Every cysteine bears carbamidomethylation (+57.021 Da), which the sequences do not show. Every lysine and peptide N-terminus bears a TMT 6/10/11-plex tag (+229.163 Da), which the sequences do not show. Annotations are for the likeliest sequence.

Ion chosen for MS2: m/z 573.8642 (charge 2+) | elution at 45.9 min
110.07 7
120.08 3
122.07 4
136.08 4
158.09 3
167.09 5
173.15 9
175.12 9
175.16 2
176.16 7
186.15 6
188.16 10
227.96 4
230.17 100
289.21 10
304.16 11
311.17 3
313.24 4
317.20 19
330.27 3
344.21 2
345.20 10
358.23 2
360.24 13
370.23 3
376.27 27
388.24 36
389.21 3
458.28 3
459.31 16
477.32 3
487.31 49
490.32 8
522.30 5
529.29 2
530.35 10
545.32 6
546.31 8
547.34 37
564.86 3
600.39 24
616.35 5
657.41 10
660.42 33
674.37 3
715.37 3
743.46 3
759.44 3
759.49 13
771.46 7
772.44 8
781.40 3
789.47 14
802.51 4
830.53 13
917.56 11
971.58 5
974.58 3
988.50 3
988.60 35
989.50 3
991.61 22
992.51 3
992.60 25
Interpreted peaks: y1 = 376.27; y2 = 490.32; y3 = 547.34; y4 = 660.42; y5 = 759.49; y6 = 830.53; b1 = 317.20; b2 = 388.24; b3 = 487.31; b4 = 600.39; b5 = 657.41; b6 = 771.46; b2-H2O = 370.23; a1 = 289.21; a2 = 360.24; a3 = 459.31; a6 = 743.46; prec-H2O(2+) = 564.86; whole tag = 230.17
Shortlist: {"SAVLGNK": "99%"}
PTMs: only the fixed ones | Monoisotopic mass: 1145.7174 Da | Cleavages seen: 6 of 6 | Measured neutral mass: 1145.714 Da | Order taken from the database: none

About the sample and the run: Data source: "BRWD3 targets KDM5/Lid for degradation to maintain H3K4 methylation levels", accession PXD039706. Species of origin: Drosophila melanogaster. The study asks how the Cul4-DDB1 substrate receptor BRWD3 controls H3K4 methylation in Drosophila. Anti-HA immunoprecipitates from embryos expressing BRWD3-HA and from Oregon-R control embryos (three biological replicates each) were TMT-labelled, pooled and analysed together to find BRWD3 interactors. Sample details: material: embryos; time: 18-24 h after egg laying; extract: anti-HA immunoprecipitation; mixed conditions: BRWD3-HA IP and Oregon-R control IP, 3 replicates each. Proteolysis was carried out with trypsin. The instrument was Orbitrap Fusion, and the fragmentation method was HCD.